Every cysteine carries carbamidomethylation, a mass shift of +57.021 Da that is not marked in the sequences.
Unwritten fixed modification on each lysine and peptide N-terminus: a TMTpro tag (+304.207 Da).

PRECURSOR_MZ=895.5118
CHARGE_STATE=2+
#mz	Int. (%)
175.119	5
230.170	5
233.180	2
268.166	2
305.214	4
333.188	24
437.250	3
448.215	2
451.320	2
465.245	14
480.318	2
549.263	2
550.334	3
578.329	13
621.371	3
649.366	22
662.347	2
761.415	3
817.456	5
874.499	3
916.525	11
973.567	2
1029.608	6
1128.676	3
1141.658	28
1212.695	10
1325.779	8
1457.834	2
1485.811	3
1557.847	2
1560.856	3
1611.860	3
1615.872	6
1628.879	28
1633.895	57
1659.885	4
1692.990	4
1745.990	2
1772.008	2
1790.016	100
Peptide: CLAPAVIVLTDTGR
P(correct): 99%
PTMs: only the fixed ones | Elemental formula: C72[13C]7H137N19[15N]2O23S | Monoisotopic mass: 1789.0092 Da | Mass error: -0.1 ppm | Explained intensity: 70% | Backbone bonds with an ion: 11 of 13 | Organism: Python bivittatus
Fragment assignments: y1 175.119, internal PAV 268.166, tag ion 305.214, y3 333.188, a1 437.250, y4 448.215, b1 465.245, internal PAVIV 480.318, y5 549.263, a2 550.334, b2 578.329, a3 621.371, b3 649.366, y6 662.347, y7 761.415, b5 817.456, y8 874.499, b6 916.525, y9 973.567, b7 1029.608, b8 1128.676, y11 1141.658, y12 1212.695, y13 1325.779, b11 1457.834, p 1790.016

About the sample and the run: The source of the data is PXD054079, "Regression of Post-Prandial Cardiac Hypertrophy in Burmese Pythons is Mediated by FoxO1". This one is from Python bivittatus. Sample conditions: material: heart ventricle tissue; mixed: pooled feeding timepoints (TMT multiplex). Protein cleavage by trypsin. Acquisition was done on Q Exactive HF-X. Note that fragments of known charge are reported as if singly charged.